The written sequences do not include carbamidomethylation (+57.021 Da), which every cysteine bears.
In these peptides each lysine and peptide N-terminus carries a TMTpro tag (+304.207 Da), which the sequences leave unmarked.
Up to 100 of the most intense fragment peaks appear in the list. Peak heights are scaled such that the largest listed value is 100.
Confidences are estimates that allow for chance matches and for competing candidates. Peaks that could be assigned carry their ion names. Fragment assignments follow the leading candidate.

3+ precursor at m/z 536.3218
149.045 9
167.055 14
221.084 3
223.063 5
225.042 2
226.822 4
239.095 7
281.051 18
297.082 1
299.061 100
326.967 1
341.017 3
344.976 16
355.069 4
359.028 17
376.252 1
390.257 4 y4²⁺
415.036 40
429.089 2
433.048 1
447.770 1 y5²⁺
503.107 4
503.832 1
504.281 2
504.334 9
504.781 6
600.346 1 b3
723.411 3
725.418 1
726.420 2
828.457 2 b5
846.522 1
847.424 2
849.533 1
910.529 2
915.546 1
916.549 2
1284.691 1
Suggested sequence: SHALN(+0.98)ATKR 0.35; anything else 0.65
Precursor neutral mass: 1605.944 Da

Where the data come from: Protease: trypsin. Note that the instrument was Orbitrap Fusion Lumos.